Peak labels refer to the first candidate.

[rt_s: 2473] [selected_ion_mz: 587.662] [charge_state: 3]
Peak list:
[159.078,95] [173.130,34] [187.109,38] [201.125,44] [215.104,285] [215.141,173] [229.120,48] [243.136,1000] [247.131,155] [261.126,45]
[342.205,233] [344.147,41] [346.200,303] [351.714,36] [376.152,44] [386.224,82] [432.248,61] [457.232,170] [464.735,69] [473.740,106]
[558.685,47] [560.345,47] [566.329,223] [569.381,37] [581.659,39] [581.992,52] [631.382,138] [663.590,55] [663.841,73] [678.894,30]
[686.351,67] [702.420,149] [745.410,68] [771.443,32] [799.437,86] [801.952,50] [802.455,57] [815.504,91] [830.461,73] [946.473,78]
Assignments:
m/z 159.078: b2
m/z 229.120: y2-18
m/z 247.131: y2
m/z 351.714: y7^2
m/z 432.248: y4
m/z 464.735: b8-18^2
m/z 473.740: b8^2
m/z 560.345: y5
m/z 566.329: prec-64^3
m/z 581.659: prec-18^3
m/z 581.992: prec-17^3
m/z 631.382: y6
m/z 686.351: b6
m/z 702.420: y7
m/z 745.410: y13^2
m/z 771.443: a7
m/z 799.437: b7
m/z 801.952: y14^2
m/z 802.455: y14^2 13C
m/z 815.504: y8
m/z 830.461: y15^2
m/z 946.473: b8
Best hit: TGLEREIM[+15.9949]LAAKKGLD, 99%
Elemental formula: C75H133N21O25S | Share of listed intensity explained: 40% | Observed mass: 1759.964 Da

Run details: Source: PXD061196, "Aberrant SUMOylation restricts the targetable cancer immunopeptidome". Sample species: Homo sapiens. Recorded for this sample: strain: Karpas-1106P; material: cells (cell line); health: primary mediastinal large B-cell lymphoma; extract: HLA class-I bound peptides (W6/32 immunopurification). The peptides under study were measured in the absence of a protease digestion step. Spectra were recorded on Q Exactive using HCD fragmentation.